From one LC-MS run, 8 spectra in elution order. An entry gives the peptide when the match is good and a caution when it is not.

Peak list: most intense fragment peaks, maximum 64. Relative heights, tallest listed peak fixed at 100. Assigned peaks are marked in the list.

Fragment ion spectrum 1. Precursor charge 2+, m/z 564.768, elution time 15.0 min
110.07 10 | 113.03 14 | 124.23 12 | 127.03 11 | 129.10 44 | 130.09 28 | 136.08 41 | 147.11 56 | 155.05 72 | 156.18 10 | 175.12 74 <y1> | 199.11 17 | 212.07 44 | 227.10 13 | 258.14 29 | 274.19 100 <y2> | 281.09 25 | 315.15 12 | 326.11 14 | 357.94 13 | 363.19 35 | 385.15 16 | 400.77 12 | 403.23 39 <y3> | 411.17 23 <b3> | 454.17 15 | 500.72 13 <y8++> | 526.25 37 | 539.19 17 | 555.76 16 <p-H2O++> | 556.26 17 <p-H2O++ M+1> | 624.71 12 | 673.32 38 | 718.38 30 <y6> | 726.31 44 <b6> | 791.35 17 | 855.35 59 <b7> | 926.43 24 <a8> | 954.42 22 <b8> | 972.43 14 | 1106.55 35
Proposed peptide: KMELSDEVR with a sodium ion in place of a proton (+21.982 Da); the site is not settled (confidence 0.90)
Neutral mass: 1127.521 Da

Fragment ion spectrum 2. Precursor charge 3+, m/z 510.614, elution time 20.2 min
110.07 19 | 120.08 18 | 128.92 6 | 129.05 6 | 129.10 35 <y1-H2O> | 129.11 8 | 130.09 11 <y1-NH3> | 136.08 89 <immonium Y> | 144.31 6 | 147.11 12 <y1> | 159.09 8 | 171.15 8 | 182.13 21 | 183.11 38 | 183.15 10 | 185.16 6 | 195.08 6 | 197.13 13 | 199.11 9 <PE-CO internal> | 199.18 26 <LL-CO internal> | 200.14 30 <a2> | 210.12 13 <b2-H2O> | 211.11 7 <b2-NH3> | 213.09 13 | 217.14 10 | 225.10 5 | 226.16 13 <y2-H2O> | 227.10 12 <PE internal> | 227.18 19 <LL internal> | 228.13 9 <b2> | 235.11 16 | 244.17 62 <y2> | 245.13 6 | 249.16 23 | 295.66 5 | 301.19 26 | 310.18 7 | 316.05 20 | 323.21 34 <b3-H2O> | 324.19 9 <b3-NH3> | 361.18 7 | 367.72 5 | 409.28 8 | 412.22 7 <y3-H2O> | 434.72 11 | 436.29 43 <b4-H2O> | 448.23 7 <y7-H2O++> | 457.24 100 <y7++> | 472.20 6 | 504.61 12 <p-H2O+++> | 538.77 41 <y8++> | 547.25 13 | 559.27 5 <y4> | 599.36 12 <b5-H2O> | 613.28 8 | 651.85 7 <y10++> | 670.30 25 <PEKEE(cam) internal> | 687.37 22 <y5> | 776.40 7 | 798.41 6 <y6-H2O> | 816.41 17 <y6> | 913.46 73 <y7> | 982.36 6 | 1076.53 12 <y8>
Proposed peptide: QVLLYPEKEE(cam)PK (confidence 0.65) / QVLLYPEKE(cam)EPK (confidence 0.10)
Same sequence; the site is what is uncertain.
Neutral mass: 1528.820 Da

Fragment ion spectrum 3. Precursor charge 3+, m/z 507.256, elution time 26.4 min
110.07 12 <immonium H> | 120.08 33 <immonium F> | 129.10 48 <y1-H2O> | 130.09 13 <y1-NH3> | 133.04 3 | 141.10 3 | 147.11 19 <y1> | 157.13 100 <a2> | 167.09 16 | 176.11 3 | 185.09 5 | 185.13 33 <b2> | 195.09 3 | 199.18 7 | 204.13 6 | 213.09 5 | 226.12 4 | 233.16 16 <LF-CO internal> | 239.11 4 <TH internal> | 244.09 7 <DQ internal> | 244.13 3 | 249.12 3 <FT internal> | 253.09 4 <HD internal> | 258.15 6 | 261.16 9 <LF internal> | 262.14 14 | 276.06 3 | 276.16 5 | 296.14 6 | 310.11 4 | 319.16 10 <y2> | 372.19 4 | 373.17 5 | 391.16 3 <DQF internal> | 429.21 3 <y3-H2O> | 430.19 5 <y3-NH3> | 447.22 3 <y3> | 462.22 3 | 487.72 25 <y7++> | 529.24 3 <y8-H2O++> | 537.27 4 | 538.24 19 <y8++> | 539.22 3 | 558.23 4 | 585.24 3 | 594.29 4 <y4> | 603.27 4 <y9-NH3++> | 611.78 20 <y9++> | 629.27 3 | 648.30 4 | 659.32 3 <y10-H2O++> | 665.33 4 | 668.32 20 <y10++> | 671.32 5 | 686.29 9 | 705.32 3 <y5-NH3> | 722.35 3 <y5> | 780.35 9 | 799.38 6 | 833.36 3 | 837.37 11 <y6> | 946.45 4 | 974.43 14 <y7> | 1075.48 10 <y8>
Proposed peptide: ALLFTHDQFQD(cam)K (confidence 0.55) / ALLFTH(cam)DQFQDK (confidence 0.05)
Same sequence; the site is what is uncertain.
Neutral mass: 1518.746 Da

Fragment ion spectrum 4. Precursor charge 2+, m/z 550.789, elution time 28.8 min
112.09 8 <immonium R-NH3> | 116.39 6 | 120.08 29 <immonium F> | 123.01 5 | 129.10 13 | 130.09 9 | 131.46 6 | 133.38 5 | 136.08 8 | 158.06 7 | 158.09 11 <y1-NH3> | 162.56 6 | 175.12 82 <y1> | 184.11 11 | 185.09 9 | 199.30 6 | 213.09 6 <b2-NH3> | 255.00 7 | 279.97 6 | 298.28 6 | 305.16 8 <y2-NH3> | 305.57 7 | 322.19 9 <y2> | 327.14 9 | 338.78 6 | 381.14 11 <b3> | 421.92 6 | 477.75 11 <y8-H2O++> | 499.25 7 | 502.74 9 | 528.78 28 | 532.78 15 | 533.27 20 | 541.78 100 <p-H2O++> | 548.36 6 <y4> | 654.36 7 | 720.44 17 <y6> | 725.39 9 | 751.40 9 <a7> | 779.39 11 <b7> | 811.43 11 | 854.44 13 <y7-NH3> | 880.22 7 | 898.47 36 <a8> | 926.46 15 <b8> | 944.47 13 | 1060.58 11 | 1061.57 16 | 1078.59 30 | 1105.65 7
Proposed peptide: QTEATLLFR with a sodium ion in place of a proton (+21.982 Da); the site is not settled (confidence 0.90)
Neutral mass: 1099.563 Da

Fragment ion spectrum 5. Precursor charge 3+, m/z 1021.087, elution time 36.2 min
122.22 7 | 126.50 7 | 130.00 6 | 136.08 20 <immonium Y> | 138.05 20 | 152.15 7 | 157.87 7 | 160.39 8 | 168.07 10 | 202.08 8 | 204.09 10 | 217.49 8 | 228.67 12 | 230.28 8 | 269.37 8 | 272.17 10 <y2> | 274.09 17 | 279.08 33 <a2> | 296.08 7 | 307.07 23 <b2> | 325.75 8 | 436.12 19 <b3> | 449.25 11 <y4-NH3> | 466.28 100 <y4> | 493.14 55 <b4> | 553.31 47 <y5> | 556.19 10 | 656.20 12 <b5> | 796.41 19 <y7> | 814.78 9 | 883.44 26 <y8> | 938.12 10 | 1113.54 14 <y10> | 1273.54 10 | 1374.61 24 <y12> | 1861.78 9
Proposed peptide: C(pyrocam)YEGYSLQNDQNTMTC(cam)TESGWSPPPR (confidence 0.40)
Neutral mass: 3060.239 Da

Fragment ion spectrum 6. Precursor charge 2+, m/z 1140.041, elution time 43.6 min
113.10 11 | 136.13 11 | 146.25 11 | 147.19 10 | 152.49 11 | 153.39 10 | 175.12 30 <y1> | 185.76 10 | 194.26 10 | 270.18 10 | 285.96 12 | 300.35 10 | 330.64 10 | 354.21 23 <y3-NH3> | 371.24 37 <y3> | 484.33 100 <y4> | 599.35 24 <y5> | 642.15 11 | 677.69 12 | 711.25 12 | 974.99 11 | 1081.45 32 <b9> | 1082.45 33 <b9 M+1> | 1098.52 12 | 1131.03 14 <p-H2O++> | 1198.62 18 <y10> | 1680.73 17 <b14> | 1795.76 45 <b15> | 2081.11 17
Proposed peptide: AMELLQEEDLIEEDDIPVR and a sodium ion in place of a proton (+21.982 Da), position not fixed by the fragments (confidence 0.40)
Neutral mass: 2278.067 Da

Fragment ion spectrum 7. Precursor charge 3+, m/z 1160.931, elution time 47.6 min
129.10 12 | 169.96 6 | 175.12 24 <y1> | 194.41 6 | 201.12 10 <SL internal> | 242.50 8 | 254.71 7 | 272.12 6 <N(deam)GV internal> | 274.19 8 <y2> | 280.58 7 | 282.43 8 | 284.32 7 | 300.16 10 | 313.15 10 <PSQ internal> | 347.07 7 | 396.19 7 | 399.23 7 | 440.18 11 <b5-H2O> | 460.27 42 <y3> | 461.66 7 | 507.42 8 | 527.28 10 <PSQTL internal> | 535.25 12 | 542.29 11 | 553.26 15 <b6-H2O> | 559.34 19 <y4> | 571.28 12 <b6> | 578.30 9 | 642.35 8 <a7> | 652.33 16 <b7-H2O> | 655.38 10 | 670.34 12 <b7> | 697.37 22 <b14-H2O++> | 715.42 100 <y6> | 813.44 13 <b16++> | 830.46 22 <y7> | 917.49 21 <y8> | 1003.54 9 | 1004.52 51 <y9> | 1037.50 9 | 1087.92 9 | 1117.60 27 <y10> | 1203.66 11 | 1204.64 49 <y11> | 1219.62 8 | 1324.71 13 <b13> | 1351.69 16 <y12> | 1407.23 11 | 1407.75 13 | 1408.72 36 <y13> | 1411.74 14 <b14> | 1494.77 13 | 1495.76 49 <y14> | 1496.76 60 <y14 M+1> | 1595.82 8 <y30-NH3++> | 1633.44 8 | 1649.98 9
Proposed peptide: ESGPSLVKPSQTLSLTC(cam)TVSGFSLSSN(deam)GVVWVR (confidence 0.99)
Matched intensity: 74%
Neutral mass: 3479.771 Da

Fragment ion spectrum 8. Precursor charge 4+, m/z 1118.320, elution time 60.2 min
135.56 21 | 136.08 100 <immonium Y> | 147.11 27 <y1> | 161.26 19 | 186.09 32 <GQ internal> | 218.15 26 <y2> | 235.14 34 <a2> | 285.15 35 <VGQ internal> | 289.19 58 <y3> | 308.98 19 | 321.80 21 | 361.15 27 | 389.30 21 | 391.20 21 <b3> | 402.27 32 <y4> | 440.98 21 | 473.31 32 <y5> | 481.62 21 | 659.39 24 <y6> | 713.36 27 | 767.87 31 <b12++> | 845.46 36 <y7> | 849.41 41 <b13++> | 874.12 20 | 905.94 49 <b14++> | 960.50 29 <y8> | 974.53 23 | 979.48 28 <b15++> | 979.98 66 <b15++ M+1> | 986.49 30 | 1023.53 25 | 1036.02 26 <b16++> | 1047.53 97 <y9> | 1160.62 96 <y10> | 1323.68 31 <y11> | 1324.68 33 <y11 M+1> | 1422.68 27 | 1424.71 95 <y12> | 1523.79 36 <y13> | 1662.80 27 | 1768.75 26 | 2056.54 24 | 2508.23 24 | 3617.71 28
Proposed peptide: VYQM(ox)DVQQELQRYLFLVGQVYN(deam)TLVTYISDWWALAAK with an M+1 precursor (confidence 0.50) / VYQM(ox)DVQQELQRYLFLVGQVYNTLVTYISDWWALAAK with an M+2 precursor (confidence 0.30) / VYQM(ox)DVQQELQRYLFLVGQ(deam)VYNTLVTYISDWWALAAK with an M+1 precursor (confidence 0.10)
A deamidated peptide is hard to tell from a heavier isotope of the unmodified one.
Neutral mass: 4469.251 Da (M+1 peak)

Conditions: Peptides were produced with trypsin as the protease. MS instrument: Q Exactive.